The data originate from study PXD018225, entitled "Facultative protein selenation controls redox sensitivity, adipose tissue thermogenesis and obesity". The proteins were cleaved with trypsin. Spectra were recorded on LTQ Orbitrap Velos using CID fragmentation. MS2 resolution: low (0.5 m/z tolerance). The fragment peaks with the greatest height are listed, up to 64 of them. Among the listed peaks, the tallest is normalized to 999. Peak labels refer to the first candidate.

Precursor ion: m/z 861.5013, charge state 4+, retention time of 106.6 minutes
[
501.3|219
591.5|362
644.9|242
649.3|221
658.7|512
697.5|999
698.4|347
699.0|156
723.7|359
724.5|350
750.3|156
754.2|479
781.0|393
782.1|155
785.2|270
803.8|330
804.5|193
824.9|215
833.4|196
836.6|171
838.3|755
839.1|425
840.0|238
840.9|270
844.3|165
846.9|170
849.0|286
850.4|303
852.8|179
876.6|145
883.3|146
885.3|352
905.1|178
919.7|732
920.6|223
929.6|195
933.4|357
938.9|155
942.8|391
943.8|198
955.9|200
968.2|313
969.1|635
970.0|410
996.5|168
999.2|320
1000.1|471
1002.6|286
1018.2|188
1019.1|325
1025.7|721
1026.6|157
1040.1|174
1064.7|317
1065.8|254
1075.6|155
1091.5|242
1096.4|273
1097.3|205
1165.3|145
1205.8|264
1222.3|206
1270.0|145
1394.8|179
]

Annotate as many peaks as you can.
mz,ion
591.5,y6++
697.5,y8++
754.2,y9++
885.3,y11++
942.8,y12++
999.2,y13++
1064.7,y14++
501.3,b5++
658.7,b8++
838.3,b11++
919.7,b12++
969.1,b13++
1025.7,b14++
929.6,y4-H2O+

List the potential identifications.
[+229.1629]-LK[+229.1629]GEDNTVMIDYVLPDFSTIK[+229.1629]K[+229.1629] 99%

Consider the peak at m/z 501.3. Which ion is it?
The signal at m/z 501.3 corresponds to b5++, namely the first 5 residues (LKGED), charge 2+.

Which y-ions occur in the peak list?
y6, y8, y9, y11, y12, y13 and y14.

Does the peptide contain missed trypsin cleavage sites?
2 left uncut: after K2 and K21.